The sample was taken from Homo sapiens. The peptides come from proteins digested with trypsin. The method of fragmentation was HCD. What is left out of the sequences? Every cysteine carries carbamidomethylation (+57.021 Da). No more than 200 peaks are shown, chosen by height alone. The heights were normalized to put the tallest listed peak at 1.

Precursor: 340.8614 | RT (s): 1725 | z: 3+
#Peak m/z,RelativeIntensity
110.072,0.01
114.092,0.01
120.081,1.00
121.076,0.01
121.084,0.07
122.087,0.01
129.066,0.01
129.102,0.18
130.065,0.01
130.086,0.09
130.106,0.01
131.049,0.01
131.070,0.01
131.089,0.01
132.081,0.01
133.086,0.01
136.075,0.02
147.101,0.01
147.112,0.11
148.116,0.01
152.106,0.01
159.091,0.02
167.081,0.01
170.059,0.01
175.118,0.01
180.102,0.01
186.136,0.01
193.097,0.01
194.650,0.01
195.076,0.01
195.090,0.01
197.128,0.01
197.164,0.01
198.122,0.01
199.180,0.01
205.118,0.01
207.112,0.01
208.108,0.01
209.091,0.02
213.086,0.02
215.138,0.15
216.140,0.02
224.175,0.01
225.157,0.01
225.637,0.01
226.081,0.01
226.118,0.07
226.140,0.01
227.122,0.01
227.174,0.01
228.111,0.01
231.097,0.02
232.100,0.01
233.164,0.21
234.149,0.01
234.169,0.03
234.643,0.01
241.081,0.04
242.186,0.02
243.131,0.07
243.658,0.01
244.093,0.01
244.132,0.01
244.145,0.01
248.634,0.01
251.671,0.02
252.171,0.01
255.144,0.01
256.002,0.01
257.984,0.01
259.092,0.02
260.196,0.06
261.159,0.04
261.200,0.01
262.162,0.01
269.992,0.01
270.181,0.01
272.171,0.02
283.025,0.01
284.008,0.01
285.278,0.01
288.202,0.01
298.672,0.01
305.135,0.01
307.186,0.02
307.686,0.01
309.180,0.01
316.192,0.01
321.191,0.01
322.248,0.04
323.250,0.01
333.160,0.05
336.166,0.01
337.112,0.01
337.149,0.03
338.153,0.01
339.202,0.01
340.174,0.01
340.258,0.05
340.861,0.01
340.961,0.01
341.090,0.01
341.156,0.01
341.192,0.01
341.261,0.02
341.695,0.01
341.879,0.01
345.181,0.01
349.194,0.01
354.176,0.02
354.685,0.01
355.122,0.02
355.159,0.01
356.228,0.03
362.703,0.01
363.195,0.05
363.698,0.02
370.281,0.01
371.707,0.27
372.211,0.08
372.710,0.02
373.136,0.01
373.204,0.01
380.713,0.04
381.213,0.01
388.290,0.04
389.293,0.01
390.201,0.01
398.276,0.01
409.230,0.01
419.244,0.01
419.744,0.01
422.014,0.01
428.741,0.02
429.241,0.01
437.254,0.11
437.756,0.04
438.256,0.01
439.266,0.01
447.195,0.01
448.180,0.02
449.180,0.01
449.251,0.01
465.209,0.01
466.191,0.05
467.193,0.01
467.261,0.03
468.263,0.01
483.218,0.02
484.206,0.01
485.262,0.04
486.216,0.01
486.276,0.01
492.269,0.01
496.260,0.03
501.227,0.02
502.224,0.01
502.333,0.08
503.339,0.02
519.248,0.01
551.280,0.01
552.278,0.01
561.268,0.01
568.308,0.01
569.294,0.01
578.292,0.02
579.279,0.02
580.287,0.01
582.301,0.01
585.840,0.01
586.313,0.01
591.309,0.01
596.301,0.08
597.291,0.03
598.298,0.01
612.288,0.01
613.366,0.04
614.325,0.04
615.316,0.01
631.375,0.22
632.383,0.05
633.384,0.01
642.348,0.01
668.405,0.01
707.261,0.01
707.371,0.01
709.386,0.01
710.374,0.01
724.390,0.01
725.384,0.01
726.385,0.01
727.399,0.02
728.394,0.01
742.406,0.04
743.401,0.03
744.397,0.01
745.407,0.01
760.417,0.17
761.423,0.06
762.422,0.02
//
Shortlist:
  FLEENKIK - 99%
PTMs: none
Share of listed intensity explained: 67%
Cleavages seen: 7 of 7
Species: Homo sapiens
Observed mass: 1019.562 Da
Fragment ions: immonium F = 120.08, y6-H2O^2 = 371.71, y5 = 631.38, a2 = 233.16, y1-H2O = 129.10, y6 = 760.42, y7^2 = 437.25, y1 = 147.11, y1-NH3 = 130.09, y4 = 502.33, y6-H2O^2 iso1 = 372.21, immonium F iso1 = 121.08, y2 = 260.20, y6 iso1 = 761.42, y5 iso1 = 632.38, y5-H2O = 613.37, y6-H2O = 742.41, y3 = 388.29, y6^2 = 380.71, y7^2 iso1 = 437.76, b2 = 261.16, int(EE-H2O) = 241.08, a2 iso1 = 234.17, int(NKI) = 356.23, y5-H2O^2 = 307.19, y6-H2O^2 iso2 = 372.71, y4^2 = 251.67, int(EE-CO) = 231.10, y7-NH3^2 = 428.74, int(EE) = 259.09, y6 iso2 = 762.42, y2-H2O = 242.19, int(EENK) = 501.23, y4 iso1 = 503.34, int(EEN-H2O) = 355.12, y1-H2O iso1 = 130.11, y7^2 iso2 = 438.26, parent^3 = 340.86, y5-H2O^2 iso1 = 307.69, y6^2 iso1 = 381.21, y5 iso2 = 633.38, y4^2 iso1 = 252.17, y2 iso1 = 261.20, b3 = 390.20, int(EN) = 244.09, int(EN-H2O) = 226.08, y3-H2O = 370.28, int(EEN) = 373.14, y5^2 = 316.19, y3 iso1 = 389.29, b2 iso1 = 262.16, int(LEEN) = 486.22, y7-NH3^2 iso1 = 429.24, y1 iso1 = 148.12, immonium F iso2 = 122.09, b4 = 519.25, int(EE-CO) iso1 = 232.10, y3-NH3^2 = 186.14, y3^2 = 194.65